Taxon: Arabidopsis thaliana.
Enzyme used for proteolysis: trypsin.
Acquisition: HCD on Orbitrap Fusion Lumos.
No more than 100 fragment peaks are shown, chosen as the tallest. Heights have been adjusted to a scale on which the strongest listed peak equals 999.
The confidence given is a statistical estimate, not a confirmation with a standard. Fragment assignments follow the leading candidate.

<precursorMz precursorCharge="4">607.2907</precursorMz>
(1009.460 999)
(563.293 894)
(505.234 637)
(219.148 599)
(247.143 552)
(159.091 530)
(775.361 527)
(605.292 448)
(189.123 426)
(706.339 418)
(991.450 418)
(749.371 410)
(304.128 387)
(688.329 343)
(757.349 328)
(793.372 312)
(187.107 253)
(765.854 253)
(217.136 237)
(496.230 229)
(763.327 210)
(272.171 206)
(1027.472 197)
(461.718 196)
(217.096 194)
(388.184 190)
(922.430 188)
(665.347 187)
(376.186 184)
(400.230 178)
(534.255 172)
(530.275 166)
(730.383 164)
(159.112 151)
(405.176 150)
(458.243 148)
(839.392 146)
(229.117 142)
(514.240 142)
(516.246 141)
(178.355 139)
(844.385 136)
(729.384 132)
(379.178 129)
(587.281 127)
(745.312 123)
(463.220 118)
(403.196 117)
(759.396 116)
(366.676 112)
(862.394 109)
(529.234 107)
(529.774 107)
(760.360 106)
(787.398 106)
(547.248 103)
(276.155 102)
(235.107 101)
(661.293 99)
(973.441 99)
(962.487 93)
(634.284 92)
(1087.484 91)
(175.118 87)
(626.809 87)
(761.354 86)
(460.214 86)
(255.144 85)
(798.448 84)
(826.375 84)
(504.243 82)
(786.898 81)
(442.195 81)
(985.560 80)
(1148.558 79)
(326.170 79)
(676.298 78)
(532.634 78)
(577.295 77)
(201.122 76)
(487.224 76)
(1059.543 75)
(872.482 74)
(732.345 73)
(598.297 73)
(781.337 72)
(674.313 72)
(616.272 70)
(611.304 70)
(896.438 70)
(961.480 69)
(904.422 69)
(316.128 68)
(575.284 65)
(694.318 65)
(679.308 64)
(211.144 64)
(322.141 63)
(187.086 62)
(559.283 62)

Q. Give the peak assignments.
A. 175.118 y1 +R, 272.171 y2 +P, 400.230 y3 +Q, 563.293 y4 +Y, 749.371 y5 +W, 896.438 y6 +F, 616.272 y9^2 +GYD, 316.128 b2 +WE, 598.297 b5 +KPG, 626.809 b11^2, 765.854 b13^2 +YD, 839.392 b14^2 +F, 255.144 y2-NH3, 732.345 y5-NH3, 366.676 y5-NH3^2, 159.091 imm(W)

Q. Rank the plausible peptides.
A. WEKPGHSPLYGYDFWYQPR [0.99]

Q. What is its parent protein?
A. Selenium-binding protein 1 (SBP1, O23264), residues 194 to 212 (not unique: other genes encoding it, 3).

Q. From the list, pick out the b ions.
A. b2, b5, b11, b13 and b14.

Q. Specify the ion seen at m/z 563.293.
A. At m/z 563.293 the ion is y4, which denotes the last 4 residues (YQPR), charge 1+.